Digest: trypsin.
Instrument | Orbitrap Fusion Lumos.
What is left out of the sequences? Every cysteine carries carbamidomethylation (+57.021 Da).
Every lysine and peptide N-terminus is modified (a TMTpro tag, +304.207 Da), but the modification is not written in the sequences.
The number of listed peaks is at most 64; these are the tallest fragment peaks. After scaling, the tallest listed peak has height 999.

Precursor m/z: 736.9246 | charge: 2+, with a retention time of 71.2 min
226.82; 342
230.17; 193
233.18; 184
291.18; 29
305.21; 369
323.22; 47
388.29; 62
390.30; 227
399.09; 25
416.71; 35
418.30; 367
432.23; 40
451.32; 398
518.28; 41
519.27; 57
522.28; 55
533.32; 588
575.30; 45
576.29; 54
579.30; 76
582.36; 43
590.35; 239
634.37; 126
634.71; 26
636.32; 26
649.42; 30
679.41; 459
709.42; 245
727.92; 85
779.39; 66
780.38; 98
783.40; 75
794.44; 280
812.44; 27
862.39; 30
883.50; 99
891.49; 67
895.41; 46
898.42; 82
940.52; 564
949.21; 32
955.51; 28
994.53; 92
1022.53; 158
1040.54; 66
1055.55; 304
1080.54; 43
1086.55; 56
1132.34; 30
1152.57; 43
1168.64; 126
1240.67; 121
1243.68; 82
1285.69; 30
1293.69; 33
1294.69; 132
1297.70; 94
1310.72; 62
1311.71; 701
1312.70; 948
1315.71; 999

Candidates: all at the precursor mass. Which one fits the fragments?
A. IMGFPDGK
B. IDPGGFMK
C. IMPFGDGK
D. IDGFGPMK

D.

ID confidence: 0.99
Fragment ions: 305.21 [tag ion]; 390.30 [a1]; 418.30 [b1]; 451.32 [y1]; 519.27 [y7-18(2+)]; 533.32 [b2]; 582.36 [y2]; 590.35 [b3]; 679.41 [y3]; 727.92 [parent-18(2+)]; 794.44 [b5]; 883.50 [y5]; 891.49 [b6]; 940.52 [y6]; 994.53 [a7]; 1022.53 [b7]; 1055.55 [y7]